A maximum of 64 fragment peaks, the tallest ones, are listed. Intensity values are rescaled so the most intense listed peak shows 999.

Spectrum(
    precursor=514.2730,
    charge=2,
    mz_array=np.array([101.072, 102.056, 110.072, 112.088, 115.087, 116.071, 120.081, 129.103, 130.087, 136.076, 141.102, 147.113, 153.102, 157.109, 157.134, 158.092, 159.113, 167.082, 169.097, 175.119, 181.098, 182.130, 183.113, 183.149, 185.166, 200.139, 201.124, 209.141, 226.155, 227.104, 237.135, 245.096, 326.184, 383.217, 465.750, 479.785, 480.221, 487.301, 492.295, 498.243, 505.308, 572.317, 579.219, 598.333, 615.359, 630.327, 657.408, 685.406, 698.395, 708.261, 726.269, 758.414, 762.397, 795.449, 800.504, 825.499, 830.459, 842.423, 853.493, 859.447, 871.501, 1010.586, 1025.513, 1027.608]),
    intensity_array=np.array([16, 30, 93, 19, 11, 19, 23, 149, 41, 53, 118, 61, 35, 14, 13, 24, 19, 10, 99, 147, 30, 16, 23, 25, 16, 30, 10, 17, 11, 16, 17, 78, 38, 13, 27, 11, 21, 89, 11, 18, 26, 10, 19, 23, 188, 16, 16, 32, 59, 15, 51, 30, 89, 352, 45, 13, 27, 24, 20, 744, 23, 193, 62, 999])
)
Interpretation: PAPM[Oxidation]QGAALR
Match probability: 0.99
Calculated monoisotopic mass: 1026.5280 Da; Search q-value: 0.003; Taxon: Trypanosoma brucei; Measured neutral mass: 1026.531 Da; Residues whose order the peaks leave open: G6-L9
Identified fragments:
175.119: y1
487.301: y5
615.359: y6
762.397: y7
859.447: y8
465.750: y9++
169.097: b2
157.109: y1-H2O
158.092: y1-NH3
598.333: y6-NH3
698.395: y7-CH4SO
795.449: y8-CH4SO
842.423: y8-NH3
141.102: a2
101.072: imm(Q)
112.088: imm(R-NH3)

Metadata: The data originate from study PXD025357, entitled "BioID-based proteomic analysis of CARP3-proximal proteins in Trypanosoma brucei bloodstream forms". In terms of species, the sample is from Trypanosoma brucei. Recorded for this sample: material: cells; time: bloodstream form. Proteins were subjected to digestion with trypsin. Instrument for these spectra: Q Exactive. These are deconvoluted peaks, so an ion of higher charge, the precursor included, can appear at its 1+ m/z.